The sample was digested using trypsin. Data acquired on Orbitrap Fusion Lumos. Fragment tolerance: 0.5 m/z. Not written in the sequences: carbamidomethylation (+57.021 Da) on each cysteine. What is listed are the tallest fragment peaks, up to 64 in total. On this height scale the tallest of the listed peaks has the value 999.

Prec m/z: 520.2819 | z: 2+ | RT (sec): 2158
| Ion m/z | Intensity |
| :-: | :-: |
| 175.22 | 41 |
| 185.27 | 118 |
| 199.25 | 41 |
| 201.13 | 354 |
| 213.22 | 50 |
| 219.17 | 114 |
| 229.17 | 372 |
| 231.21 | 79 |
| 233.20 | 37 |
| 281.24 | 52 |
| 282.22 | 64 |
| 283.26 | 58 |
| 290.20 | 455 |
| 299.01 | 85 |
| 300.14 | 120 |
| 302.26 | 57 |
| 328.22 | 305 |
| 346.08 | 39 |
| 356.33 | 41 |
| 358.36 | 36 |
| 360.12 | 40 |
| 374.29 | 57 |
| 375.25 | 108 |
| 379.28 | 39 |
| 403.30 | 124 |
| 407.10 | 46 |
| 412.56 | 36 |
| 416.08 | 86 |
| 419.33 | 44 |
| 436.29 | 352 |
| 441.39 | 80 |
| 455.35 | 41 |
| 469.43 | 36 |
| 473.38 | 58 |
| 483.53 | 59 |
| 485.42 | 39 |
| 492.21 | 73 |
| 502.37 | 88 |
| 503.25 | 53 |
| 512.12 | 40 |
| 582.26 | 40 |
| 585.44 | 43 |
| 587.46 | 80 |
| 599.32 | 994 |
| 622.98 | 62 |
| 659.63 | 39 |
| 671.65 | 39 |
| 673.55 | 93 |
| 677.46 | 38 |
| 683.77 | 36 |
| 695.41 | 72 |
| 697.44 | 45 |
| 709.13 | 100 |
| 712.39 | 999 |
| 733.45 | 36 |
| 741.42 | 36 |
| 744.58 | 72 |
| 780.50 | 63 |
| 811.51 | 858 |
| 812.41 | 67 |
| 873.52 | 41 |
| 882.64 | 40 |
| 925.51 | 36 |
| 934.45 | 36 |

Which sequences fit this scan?
DIVLYGFGR, 99%

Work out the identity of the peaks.
712.39 y6; 599.32 y5; 811.51 y7; 229.17 b2; 201.13 a2; 436.29 y4; 328.22 b3; 300.14 y5 2+ or a3; 441.39 b4; 695.41 y6-NH3; 812.41 y7 M+1; 780.50 a7; 419.33 y4-NH3; 175.22 y1; 379.28 y3